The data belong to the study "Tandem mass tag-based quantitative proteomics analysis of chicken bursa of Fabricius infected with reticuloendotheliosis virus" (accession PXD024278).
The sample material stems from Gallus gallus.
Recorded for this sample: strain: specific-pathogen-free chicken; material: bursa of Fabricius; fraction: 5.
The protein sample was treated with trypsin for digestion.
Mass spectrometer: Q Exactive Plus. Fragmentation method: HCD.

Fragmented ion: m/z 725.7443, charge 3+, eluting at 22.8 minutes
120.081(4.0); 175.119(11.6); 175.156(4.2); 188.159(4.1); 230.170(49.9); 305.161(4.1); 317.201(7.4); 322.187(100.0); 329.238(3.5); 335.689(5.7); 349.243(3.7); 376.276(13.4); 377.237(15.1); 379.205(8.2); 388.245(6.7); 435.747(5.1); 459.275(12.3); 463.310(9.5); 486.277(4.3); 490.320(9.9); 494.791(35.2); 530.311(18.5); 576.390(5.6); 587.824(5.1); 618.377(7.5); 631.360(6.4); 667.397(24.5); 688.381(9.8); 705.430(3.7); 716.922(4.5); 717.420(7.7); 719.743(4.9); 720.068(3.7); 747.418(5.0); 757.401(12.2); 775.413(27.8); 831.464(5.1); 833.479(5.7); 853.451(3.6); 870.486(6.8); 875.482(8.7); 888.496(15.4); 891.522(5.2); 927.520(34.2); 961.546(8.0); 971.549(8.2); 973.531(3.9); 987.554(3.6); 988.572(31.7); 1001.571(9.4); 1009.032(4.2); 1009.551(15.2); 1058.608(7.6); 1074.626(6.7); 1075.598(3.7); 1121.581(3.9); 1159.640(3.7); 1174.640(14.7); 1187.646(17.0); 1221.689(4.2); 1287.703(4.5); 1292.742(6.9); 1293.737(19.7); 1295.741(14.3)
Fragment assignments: y(1) = 175.119; y(2) = 322.187; y(5) = 891.522; y(6) = 988.572; y(6)++ = 494.791; y(8) = 1174.640; y(8)++ = 587.824; b(1) = 317.201; b(3) = 459.275; b(4) = 530.311; b(5) = 631.360; b(6) = 688.381; b(7) = 775.413; b(8) = 888.496; b(9) = 1001.571; b(10) = 1058.608; b(11) = 1187.646; b(15)++ = 927.520; y(2)-NH3 = 305.161; y(6)-NH3 = 971.549; y(6)-NH3++ = 486.277; b(7)-H2O = 757.401; b(8)-H2O = 870.486; a(7) = 747.418; precursor-H2O+++ = 719.743; precursor-NH3+++ = 720.068; int. PPK(tmt)D = 667.397; Imm-F = 120.081; tag ion = 230.170
Top hit: (tmt)-SAAATGSLLGEPPK(tmt)DFR - almost certain, 99%
Modified residues: a TMT 6/10/11-plex tag on the N-terminus and a TMT 6/10/11-plex tag on K14
Matched intensity: 67%
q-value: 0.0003
Protein match: Ribonucleoprotein, PTB binding 1 (LOC107050992, A0A8V0XCX2)
Taxon: Gallus gallus
Stretches of unproven order: P13-D15